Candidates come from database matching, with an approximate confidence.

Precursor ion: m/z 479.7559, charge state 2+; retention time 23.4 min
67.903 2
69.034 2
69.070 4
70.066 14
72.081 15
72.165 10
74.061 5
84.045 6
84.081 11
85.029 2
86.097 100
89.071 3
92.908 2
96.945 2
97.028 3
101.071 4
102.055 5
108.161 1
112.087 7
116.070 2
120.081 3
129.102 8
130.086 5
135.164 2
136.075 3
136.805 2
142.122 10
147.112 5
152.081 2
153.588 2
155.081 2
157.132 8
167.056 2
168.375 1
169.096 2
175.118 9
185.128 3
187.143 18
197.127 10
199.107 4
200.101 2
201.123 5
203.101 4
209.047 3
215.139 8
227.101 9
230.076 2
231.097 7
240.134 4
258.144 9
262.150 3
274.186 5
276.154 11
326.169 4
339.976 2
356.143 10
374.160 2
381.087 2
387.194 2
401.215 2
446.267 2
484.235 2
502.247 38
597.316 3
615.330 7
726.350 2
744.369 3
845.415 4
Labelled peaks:
- y1, 147.112
- y2, 276.154
- y4, 502.247
- y5, 615.330
- y6, 744.369
- y7, 845.415
- b2, 215.139
- y1-H2O, 129.102
- y1-NH3, 130.086
- y2-H2O, 258.144
- y3-H2O, 387.194
- y4-H2O, 484.235
- y5-H2O, 597.316
- y6-H2O, 726.350
- b2-H2O, 197.127
- b3-H2O, 326.169
- a2, 187.143
- int. PE-CO, 199.107
- int. TE-CO, 203.101
- int. PE, 227.101
- int. TE, 231.097
- int. PEE, 356.143
- imm P, 70.066
- imm T, 74.061
- imm E-H2O, 84.045
- imm K-NH3, 84.081
- imm L/I, 86.097
- imm E, 102.055
Candidates, best first:
1) ITEIPEEK (almost certain)
Mods: none
Calculated monoisotopic mass: 957.5019 Da
Precursor error: -4.8 ppm
Cleavages seen: 6 of 7
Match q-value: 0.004
Source protein: Chaperonin GroEL (groEL, A0A0K2G9S5)
Position in protein: 520-527
Organism: Nitrospira moscoviensis
Observed mass: 957.497 Da
Stretches of unproven order: P5-E6

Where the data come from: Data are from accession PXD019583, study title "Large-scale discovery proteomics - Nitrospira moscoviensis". The sample is from Nitrospira moscoviensis. Sample details: run type: fraction series; strain: M-1; genome: NZ_CP011801.1; material: cells; medium: NOB mineral salts medium with nitrite; setting: membrane bioreactor, steady state; extract: soluble protein fraction, high pH reversed-phase fractionated; fraction: high pH fraction 1. The enzyme used for digestion was trypsin. Data acquired on Q Exactive.